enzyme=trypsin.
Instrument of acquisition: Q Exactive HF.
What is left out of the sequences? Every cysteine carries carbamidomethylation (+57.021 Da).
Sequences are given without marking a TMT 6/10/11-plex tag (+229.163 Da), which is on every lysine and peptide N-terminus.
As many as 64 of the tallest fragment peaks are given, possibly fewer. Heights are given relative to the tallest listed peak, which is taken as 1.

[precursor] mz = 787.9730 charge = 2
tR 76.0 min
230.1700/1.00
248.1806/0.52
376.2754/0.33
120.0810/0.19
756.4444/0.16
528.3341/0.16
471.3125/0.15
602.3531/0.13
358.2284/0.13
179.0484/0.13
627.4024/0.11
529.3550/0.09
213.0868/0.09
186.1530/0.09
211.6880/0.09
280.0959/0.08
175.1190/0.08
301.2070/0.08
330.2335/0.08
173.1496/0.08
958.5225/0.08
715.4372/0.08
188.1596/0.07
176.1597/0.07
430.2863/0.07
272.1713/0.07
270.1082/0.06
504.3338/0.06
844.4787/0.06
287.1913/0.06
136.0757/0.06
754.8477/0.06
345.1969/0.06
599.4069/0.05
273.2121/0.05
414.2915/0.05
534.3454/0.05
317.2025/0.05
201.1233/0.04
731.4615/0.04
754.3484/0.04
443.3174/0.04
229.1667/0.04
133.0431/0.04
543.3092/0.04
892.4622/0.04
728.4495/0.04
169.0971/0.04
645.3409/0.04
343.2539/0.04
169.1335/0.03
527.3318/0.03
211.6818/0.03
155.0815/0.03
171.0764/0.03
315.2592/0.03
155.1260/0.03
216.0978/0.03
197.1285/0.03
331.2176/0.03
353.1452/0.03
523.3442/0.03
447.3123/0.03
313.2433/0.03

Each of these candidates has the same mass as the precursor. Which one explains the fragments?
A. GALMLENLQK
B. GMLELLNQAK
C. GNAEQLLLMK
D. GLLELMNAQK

Candidate A.

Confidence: secure, 99%
Fragment annotation: 230.1700 [cleaved tag], 287.1913 [b1], 330.2335 [a2], 358.2284 [b2], 376.2754 [y1], 443.3174 [a3], 471.3125 [b3], 504.3338 [y2], 599.4069 [y3-H2O], 602.3531 [b4], 715.4372 [b5], 731.4615 [y4], 844.4787 [b6], 958.5225 [b7]